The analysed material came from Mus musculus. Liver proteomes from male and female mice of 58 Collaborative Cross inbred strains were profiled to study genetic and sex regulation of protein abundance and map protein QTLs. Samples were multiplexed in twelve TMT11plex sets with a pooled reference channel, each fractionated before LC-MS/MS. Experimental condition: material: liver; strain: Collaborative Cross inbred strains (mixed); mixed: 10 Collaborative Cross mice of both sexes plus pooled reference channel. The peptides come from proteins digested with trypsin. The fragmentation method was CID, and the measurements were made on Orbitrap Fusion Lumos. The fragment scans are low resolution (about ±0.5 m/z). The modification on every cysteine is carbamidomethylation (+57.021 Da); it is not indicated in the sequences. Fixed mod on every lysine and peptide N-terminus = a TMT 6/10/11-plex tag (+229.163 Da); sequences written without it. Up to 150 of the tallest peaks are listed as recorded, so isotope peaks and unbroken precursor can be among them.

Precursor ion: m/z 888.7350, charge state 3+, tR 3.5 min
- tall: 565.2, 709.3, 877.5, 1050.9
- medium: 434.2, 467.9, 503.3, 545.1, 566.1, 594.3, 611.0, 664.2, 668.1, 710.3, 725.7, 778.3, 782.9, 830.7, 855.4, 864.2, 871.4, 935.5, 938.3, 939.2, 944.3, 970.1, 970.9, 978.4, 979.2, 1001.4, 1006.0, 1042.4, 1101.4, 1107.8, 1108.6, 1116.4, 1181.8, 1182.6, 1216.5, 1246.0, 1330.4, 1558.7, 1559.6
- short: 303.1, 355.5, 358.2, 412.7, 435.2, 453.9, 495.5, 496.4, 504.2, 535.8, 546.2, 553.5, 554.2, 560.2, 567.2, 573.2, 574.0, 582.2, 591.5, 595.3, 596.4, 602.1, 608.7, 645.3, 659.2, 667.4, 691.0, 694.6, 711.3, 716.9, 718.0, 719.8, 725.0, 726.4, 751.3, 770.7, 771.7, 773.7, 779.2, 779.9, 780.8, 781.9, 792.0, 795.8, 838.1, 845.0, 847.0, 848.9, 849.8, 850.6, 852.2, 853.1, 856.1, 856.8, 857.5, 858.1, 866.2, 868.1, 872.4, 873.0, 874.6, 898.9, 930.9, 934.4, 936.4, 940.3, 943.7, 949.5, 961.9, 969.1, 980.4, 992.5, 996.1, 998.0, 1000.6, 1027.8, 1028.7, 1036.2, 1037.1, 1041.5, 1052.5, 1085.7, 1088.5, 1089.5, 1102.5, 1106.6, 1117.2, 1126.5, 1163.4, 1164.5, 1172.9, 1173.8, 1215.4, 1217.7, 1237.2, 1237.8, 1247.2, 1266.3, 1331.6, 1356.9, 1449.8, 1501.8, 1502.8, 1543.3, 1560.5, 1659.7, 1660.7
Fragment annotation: 303.1 is y2 +QR; 434.2 is y3 +M; 565.2 is y4 +M; 664.2 is y5 +V; 778.3 is y6 +N; 938.3 is y7 +C; 1101.4 is y8 +Y; 1215.4 is y9 +N; 1330.4 is y10 +D; 1558.7 is y13 +GGN; 1659.7 is y14 +T; 830.7 is y14(2+); 978.4 is y17(2+) +PQA; 358.2 is b1 +Q; 594.3 is b3 +HV; 709.3 is b4 +D; 934.4 is b6 +PQ; 467.9 is b6(2+); 503.3 is b7(2+) +A; 1106.6 is b8 +T; 1163.4 is b9 +G; 611.0 is b10(2+) +G; 668.1 is b11(2+) +N; 1449.8 is b12 +D; 725.7 is b12(2+); 864.2 is b14(2+) +NY; 944.3 is b15(2+) +C; 1050.9 is b17(2+) +NV; 1116.4 is b18(2+) +M; 1181.8 is b19(2+) +M; 1246.0 is b20(2+) +Q; 856.8 is y15-H2O(2+); 855.4 is b14-NH3(2+) or b14-H2O(2+); 435.2 is y3+i; 566.1 is y4+i; 595.3 is b3+i; 710.3 is b4+i; 779.2 is y6+i; 939.2 is y7+i; 1102.5 is y8+i; 1331.6 is y10+i
Sequence: QHVDPQATGGNDNYCNVMMQR 99%
Calculated mass: 2663.1842 Da; Matched intensity: 52%; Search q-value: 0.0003; Protein match: Ribonuclease 4 (Rnase4, Q9JJH1); Organism: Mus musculus; Residues whose order the peaks leave open: H2-V3, P5-Q6